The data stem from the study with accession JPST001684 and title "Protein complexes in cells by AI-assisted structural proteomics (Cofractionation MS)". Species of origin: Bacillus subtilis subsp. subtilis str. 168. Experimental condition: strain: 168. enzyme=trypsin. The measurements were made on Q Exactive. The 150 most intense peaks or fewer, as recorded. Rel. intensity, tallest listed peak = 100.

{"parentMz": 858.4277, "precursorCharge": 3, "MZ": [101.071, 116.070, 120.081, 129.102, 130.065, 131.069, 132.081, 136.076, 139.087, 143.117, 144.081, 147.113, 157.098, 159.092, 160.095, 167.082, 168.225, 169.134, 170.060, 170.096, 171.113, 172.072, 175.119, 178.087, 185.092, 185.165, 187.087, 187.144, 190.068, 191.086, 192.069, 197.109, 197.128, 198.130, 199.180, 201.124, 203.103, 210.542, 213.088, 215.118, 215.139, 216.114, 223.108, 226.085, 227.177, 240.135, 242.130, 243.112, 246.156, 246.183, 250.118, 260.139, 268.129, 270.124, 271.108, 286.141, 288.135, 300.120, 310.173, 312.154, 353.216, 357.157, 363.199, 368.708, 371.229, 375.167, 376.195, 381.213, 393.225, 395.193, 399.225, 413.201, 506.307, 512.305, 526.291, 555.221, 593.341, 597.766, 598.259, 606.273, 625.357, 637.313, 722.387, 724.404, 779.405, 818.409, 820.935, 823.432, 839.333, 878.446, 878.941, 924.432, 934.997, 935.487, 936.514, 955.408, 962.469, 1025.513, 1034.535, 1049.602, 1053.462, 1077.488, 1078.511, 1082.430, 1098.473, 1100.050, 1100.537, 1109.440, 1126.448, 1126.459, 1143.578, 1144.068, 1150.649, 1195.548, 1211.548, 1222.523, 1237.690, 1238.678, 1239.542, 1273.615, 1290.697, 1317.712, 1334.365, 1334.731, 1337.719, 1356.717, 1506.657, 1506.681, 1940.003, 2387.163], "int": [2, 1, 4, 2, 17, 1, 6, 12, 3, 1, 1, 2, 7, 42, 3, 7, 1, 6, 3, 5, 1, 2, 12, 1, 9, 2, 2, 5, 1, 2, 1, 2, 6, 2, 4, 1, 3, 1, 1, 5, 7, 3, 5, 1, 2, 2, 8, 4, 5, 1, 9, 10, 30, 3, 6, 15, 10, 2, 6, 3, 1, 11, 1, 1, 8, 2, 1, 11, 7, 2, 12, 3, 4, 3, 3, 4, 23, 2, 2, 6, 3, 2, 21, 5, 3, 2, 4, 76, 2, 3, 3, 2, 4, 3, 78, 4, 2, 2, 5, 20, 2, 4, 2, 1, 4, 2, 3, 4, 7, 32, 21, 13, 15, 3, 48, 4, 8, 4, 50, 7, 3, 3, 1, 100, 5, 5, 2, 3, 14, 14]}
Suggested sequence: WTSMQAIDNGIPSTIITESLFAR + a sodium ion in place of a proton (+21.982 Da) (site open)
Assignment confidence: good
From protein: 6-phosphogluconate dehydrogenase, NAD(+)-dependent, decarboxylating (gntZ, P12013); Position in protein: 264-286; Measured neutral mass: 2572.261 Da
Matched peaks:
1334.73 y12
936.51 y8
823.43 y7
1239.54 b11
1211.55 a11
159.09 Imm-W
1126.46 b10
268.13 int. PST-H2O
593.34 y5
722.39 y6
1143.58 y21 2+
1049.60 y9
1150.65 y10
286.14 int. PST
1940.00 y18
2387.16 y22
399.23 int. IPST
175.12 y1
357.16 b3-H2O
260.14 a2
288.14 b2
185.09 int. PS
1237.69 y11
393.23 y3
167.08 int. PS-H2O
157.10 int. PS-CO
215.14 int. TI
197.13 int. TI-H2O
246.16 y2
1034.54 y19 2+
187.14 int. TI-CO
724.40 y13 2+
506.31 y4
120.08 Imm-F
955.41 b8
935.00 y17 2+
1098.47 a10
1109.44 b10-NH3
1222.52 b11-NH3
199.18 int. II-CO
270.12 b2-H2O
878.94 y16 2+ 13C
878.45 y16 2+
160.10 Imm-W 13C
512.31 int. PSTII
1317.71 y12-NH3
1506.66 b14-H2O
375.17 b3
172.07 int. NG
198.13 int. TI-H2O 13C
227.18 int. II
101.07 Imm-Q
1100.05 y20 2+
201.12 int. SL
376.20 y3-NH3
143.12 int. GI-CO
171.11 int. GI